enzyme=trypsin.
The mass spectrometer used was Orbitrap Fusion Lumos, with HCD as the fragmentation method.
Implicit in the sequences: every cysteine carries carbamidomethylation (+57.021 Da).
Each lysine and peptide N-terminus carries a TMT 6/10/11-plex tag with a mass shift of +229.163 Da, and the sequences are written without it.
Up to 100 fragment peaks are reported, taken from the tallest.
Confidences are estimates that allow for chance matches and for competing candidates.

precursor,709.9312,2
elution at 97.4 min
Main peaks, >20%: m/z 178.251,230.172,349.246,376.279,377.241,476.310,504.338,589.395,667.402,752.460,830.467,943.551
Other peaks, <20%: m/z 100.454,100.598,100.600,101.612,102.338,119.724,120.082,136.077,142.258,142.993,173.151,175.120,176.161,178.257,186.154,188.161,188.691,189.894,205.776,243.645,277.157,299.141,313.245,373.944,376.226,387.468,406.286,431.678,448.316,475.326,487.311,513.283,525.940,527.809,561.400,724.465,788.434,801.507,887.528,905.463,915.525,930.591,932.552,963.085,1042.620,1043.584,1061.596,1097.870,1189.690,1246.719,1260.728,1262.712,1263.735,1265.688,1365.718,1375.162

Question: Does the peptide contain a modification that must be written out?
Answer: No, nothing to report.

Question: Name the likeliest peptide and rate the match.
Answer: FVLYYQK 99%

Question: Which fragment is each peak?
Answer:
| m/z | ion |
|---|---|
| 230.172 | intact tag |
| 377.241 | b1 |
| 589.395 | b3 |
| 476.310 | b2 |
| 376.279 | y1 |
| 830.467 | y4 |
| 349.246 | a1 |
| 667.402 | y3 |
| 752.460 | b4 |
| 943.551 | y5 |
| 504.338 | y2 |
| 448.316 | a2 |
| 1042.620 | y6 |
| 915.525 | b5 |
| 136.077 | immonium Y |
| 561.400 | a3 |
| 724.465 | a4 |
| 120.082 | immonium F |
| 887.528 | a5 |
| 487.311 | y2-NH3 |
| 1043.584 | b6 |
| 277.157 | internal LY |
| 376.226 | internal VLY |

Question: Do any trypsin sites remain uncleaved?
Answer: None were missed.

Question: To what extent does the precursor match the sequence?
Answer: The m/z should be 709.9260 in theory, so the error is +7.3 ppm.

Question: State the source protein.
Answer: Chromosome segregation ATPase-like protein (Dhaf_2035, B8FRF7), residues 1225 to 1231.

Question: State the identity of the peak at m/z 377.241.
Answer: The peak at m/z 377.241 belongs to b1, i.e. the first residue (F), charge 1+.